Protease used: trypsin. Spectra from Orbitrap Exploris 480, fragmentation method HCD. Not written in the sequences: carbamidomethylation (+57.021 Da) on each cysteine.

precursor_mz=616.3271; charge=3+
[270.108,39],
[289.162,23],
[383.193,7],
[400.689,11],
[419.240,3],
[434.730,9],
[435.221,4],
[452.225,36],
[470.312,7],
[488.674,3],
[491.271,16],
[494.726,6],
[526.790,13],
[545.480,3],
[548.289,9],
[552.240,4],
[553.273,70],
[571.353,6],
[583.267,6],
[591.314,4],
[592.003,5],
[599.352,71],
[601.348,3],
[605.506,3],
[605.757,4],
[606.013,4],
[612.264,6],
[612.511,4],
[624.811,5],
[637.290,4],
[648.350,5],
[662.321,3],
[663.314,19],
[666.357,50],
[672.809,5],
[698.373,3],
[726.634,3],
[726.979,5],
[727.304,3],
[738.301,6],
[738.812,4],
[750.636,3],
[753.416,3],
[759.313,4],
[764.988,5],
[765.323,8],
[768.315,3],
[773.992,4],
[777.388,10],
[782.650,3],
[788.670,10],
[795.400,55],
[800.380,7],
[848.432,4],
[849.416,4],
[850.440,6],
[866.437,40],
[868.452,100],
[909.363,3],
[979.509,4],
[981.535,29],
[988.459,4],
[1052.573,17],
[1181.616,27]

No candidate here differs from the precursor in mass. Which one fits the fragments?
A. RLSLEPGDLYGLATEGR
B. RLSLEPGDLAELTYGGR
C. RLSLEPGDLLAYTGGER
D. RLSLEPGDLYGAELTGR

Candidate B.

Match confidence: 0.99
Annotated peaks: 270.108 [internal PGD], 289.162 [y3], 383.193 [internal PGDL], 434.730 [b8++], 435.221 [internal LTYG], 452.225 [y4], 470.312 [b4], 491.271 [b9++], 526.790 [b10++], 553.273 [y5], 571.353 [a5], 591.314 [b11++], 599.352 [b5], 624.811 [y12++], 648.350 [y6-H2O], 666.357 [y6], 698.373 [b13++], 777.388 [y7-H2O], 795.400 [y7], 848.432 [y8-H2O], 849.416 [y8-NH3], 850.440 [b8-H2O], 866.437 [y8], 868.452 [b8], 981.535 [b9], 1052.573 [b10], 1181.616 [b11]